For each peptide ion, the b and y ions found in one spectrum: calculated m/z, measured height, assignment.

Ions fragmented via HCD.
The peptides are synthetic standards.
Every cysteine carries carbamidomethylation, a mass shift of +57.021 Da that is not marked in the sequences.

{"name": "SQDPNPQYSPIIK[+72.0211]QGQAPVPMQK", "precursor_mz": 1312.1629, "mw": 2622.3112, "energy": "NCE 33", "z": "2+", "peaks": {"275.171": [94, "y2"], "331.125": [126, "b3"], "503.265": [999, "y4"], "699.386": [307, "y6"], "770.423": [182, "y7"], "955.503": [194, "y9"], "1083.562": [156, "y10"], "1283.678": [141, "y11"], "1606.899": [213, "y14"], "1693.931": [117, "y15"]}}

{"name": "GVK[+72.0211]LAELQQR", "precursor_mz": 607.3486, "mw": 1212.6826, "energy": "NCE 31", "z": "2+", "peaks": {"157.097": [230, "b2"], "175.119": [240, "y1"], "303.178": [142, "y2"], "357.213": [653, "b3"], "372.704": [9, "y6(2+)"], "392.234": [14, "b7(2+)"], "431.236": [129, "y3"], "470.297": [50, "b4"], "520.293": [12, "b9(2+)"], "529.304": [97, "y8(2+)"], "541.334": [17, "b5"], "544.320": [185, "y4"], "670.377": [32, "b6"], "673.363": [261, "y5"], "744.400": [999, "y6"], "783.461": [9, "b7"], "857.484": [659, "y7"], "911.520": [4, "b8"], "1057.600": [185, "y8"]}}

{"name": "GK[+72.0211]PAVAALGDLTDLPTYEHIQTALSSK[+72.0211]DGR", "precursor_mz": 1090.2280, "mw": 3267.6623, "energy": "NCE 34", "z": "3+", "peaks": {"175.119": [232, "y1"], "232.140": [862, "y2"], "258.145": [828, "b2"], "347.167": [135, "y3"], "355.198": [192, "b3"], "426.235": [255, "b4"], "525.303": [187, "b5"], "547.283": [123, "y4"], "596.340": [173, "b6"], "624.333": [36, "y11(2+)"], "634.315": [200, "y5"], "667.377": [127, "b7"], "692.863": [140, "y12(2+)"], "721.348": [500, "y6"], "757.384": [137, "y13(2+)"], "780.461": [82, "b8"], "834.432": [295, "y7"], "838.916": [82, "y14(2+)"], "889.439": [92, "y15(2+)"], "905.469": [348, "y8"], "937.966": [741, "y16(2+)"], "952.510": [167, "b10"], "994.508": [515, "y17(2+)"], "1006.516": [487, "y9"], "1052.021": [80, "y18(2+)"], "1102.545": [147, "y19(2+)"], "1134.575": [999, "y10"], "1159.087": [128, "y20(2+)"], "1216.601": [96, "y21(2+)"], "1245.111": [390, "y22(2+)"], "1247.659": [571, "y11"], "1301.653": [146, "y23(2+)"], "1337.172": [173, "y24(2+)"], "1372.691": [185, "y25(2+)"], "1384.718": [598, "y12"], "1506.270": [115, "y28(2+)"], "1513.760": [436, "y13"], "1676.824": [165, "y14"], "1777.871": [96, "y15"], "1874.924": [867, "y16"], "1988.008": [105, "y17"]}}

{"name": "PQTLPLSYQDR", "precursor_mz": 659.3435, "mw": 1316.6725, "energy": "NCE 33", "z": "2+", "peaks": {"175.119": [169, "y1"], "226.119": [361, "b2"], "290.146": [12, "y2"], "327.166": [327, "b3"], "418.204": [16, "y3"], "439.722": [43, "y7(2+)"], "440.250": [35, "b4"], "581.268": [28, "y4"], "668.300": [70, "y5"], "781.384": [42, "y6"], "878.437": [999, "y7"], "991.521": [153, "y8"], "1092.568": [460, "y9"], "1220.627": [57, "y10"]}}

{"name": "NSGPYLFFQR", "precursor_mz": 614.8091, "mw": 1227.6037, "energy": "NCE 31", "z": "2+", "peaks": {"175.119": [504, "y1"], "202.082": [445, "b2"], "259.104": [97, "b3"], "303.178": [182, "y2"], "356.156": [26, "b4"], "450.246": [282, "y3"], "485.761": [184, "y7(2+)"], "519.220": [9, "b5"], "557.788": [8, "y9(2+)"], "597.314": [999, "y4"], "632.304": [65, "b6"], "710.398": [394, "y5"], "873.462": [182, "y6"], "926.441": [21, "b8"], "970.515": [298, "y7"], "1027.536": [315, "y8"], "1114.568": [7, "y9"]}}

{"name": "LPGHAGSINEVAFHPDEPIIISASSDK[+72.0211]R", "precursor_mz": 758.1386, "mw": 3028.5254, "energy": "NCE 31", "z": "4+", "peaks": {"175.119": [180, "y1"], "211.144": [42, "b2"], "268.166": [9, "b3"], "289.151": [12, "y4(2+)"], "332.667": [11, "y5(2+)"], "367.203": [4, "b8(2+)"], "375.235": [515, "y2"], "405.224": [74, "b4"], "411.701": [55, "y7(2+)"], "424.225": [34, "b9(2+)"], "468.243": [30, "y8(2+)"], "476.262": [73, "b5"], "488.746": [41, "b10(2+)"], "490.262": [94, "y3"], "533.283": [6, "b6"], "548.271": [2, "b16(3+)"], "573.799": [39, "b12(2+)"], "577.294": [254, "y4"], "591.285": [47, "b17(3+)"], "620.315": [13, "b7"], "623.636": [48, "b18(3+)"], "652.334": [26, "y17(3+)"], "664.326": [794, "y5"], "694.375": [3, "y12(2+)"], "715.862": [86, "b14(2+)"], "733.399": [21, "b8"], "735.363": [448, "y6"], "764.389": [15, "b15(2+)"], "821.902": [81, "b16(2+)"], "822.395": [999, "y7"], "847.431": [20, "b25(3+)"], "847.442": [20, "b9"], "886.424": [634, "b17(2+)"], "934.950": [188, "b18(2+)"], "935.479": [563, "y8"], "940.470": [7, "y26(3+)"], "942.479": [7, "y16(2+)"], "976.485": [45, "b10"], "977.997": [165, "y17(2+)"], "991.492": [955, "b19(2+)"], "1048.034": [690, "b20(2+)"], "1075.553": [45, "b11"], "1092.053": [14, "y19(2+)"], "1104.576": [30, "b21(2+)"], "1161.647": [4, "y10"], "1183.611": [6, "b23(2+)"], "1205.616": [5, "y21(2+)"], "1293.659": [24, "b13"], "1328.156": [3, "b26(2+)"], "1430.718": [119, "b14"], "1771.840": [2, "b17"]}}

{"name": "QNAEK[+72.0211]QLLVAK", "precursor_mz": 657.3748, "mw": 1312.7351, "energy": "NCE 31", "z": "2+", "peaks": {"147.113": [789, "y1"], "218.150": [999, "y2"], "243.109": [341, "b2"], "272.197": [4, "y5(2+)"], "314.146": [74, "b3"], "317.218": [604, "y3"], "322.156": [7, "b5(2+)"], "430.302": [497, "y4"], "436.284": [41, "y7(2+)"], "442.727": [36, "b7(2+)"], "443.188": [70, "b4"], "499.269": [21, "b8(2+)"], "536.324": [8, "y9(2+)"], "543.386": [369, "y5"], "548.803": [24, "b9(2+)"], "643.305": [6, "b5"], "671.445": [411, "y6"], "771.363": [70, "b6"], "871.561": [430, "y7"], "884.447": [14, "b7"], "997.531": [38, "b8"], "1000.604": [172, "y8"], "1071.641": [162, "y9"], "1096.600": [9, "b9"], "1167.637": [14, "b10"], "1185.684": [52, "y10"]}}